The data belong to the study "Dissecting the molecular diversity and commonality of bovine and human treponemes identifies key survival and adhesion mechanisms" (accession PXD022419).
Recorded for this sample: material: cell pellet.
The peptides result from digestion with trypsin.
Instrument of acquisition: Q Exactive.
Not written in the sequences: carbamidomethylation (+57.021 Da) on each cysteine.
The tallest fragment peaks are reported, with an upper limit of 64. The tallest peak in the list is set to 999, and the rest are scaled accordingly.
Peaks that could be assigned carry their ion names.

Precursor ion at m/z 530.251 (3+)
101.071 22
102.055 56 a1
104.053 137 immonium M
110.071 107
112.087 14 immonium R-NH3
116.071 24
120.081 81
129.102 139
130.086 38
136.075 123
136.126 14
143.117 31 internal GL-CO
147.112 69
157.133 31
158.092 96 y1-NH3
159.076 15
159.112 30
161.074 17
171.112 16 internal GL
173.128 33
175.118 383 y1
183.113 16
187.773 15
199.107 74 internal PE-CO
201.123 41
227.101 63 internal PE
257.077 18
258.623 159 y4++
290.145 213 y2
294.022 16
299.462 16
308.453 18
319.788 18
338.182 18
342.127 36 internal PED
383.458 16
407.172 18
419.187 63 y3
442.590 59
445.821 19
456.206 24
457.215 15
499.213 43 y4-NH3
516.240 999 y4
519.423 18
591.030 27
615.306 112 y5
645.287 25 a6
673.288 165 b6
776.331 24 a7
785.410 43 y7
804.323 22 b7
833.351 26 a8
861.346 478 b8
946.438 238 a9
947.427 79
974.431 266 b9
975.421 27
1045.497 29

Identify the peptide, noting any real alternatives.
{"ERNESGMGLVPEDR": "99%"}

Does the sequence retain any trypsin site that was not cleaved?
1, after R2.